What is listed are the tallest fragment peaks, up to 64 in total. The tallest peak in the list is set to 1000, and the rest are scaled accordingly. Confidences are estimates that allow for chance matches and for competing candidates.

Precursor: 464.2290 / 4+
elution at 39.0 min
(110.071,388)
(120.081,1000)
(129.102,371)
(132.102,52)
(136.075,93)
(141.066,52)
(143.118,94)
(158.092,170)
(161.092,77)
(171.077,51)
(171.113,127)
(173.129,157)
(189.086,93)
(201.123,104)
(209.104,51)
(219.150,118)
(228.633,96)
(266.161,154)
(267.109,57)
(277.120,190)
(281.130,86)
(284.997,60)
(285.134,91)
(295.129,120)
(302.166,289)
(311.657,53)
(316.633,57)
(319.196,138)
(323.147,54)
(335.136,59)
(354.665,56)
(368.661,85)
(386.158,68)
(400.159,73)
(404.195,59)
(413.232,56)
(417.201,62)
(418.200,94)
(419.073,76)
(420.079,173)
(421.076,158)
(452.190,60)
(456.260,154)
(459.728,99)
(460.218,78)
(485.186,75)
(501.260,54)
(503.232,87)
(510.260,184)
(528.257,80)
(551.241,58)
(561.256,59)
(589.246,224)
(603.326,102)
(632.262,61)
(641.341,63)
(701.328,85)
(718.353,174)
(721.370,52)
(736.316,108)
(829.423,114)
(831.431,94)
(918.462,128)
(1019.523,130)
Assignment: NAHEHFVTSLDFHKTA (very strong)
Calculated mass: 1852.8856 Da; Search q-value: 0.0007; Protein: Platelet-activating factor acetylhydrolase IB subunit beta (PAFAH1B1, P43034); Location: 377-392; Species: Homo sapiens; Stretches of unproven order: N1-H3, K14-A16
Ion assignments: 319.196: y3 | 456.260: y4 | 228.633: y4^2+ | 603.326: y5 | 302.166: y5^2+ | 718.353: y6 | 831.431: y7 | 918.462: y8 | 1019.523: y9 | 510.260: y9^2+ | 323.147: b3 | 452.190: b4 | 589.246: b5 | 295.129: b5^2+ | 736.316: b6 | 368.661: b6^2+ | 418.200: b7^2+ | 701.328: y6-17 | 501.260: y9-18^2+ | 503.232: b9-18^2+ | 158.092: a2 | 561.256: a5 | 459.728: p-18^4+ | 161.092: internal TS-28 | 171.077: internal TS-18 | 173.129: internal VT-28 | 189.086: internal TS | 201.123: internal VT | 209.104: internal AH | 266.161: internal HK | 267.109: internal HE | 285.134: internal HF | 400.159: internal DFH | 413.232: internal FHK | 417.201: internal TSLD | 528.257: internal DFHK | 110.071: imm. H | 120.081: imm. F

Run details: Species in the dataset: Escherichia coli and Homo sapiens. Experimental condition: strain: A549; material: cells. No enzymatic digestion preceded the measurement of these peptides. The peptide ions were fragmented by HCD; the mass spectrometer was Orbitrap Exploris 480.